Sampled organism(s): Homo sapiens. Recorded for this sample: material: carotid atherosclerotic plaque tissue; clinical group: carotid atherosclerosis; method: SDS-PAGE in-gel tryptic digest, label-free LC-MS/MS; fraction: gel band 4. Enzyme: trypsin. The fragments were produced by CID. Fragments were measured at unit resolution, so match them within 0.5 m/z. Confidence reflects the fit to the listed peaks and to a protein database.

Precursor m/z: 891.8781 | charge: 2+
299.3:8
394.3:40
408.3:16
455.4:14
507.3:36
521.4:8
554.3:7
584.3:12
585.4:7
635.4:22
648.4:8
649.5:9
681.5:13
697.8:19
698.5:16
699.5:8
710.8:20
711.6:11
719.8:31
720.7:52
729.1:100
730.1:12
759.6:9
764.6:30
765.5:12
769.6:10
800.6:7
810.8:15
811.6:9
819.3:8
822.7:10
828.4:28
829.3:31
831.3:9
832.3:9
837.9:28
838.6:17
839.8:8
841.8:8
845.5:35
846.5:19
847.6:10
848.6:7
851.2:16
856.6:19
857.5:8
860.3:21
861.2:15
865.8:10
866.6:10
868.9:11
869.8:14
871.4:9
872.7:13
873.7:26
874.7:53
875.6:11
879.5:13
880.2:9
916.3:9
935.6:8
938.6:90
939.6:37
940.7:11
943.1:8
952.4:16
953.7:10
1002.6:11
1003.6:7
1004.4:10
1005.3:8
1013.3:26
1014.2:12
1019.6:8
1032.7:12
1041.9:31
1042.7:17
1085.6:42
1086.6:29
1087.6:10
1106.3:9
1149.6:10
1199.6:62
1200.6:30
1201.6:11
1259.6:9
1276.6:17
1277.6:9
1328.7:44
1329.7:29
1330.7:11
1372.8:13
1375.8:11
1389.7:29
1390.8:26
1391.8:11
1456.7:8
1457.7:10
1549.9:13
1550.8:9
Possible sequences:
1. YYQENFC(+71.04)EQIC(+57.02)SK (90%)
Mods: propionamide on C7 and carbamidomethylation on C11 | Backbone bonds with an ion: 10 of 12 | Source protein: Complement component C6 (C6, P13671) | Protein's organism: Homo sapiens | Residues whose order the peaks leave open: S12-K13
Assignments:
  299.3 a2
  394.3 y3
  455.4 b3
  507.3 y4
  584.3 b4
  635.4 y5
  698.5 b5
  699.5 b5 isotope
  729.1 y11++
  764.6 y6
  765.5 y6 isotope
  828.4 b6-NH3
  845.5 b6
  846.5 b6 isotope
  938.6 y7
  939.6 y7 isotope
  1019.6 b7
  1085.6 y8
  1086.6 y8 isotope
  1199.6 y9
  1200.6 y9 isotope
  1259.6 b9-NH3
  1276.6 b9
  1277.6 b9 isotope
  1328.7 y10
  1329.7 y10 isotope
  1389.7 b10
  1390.8 b10 isotope
  1456.7 y11
  1549.9 b11
  1550.8 b11 isotope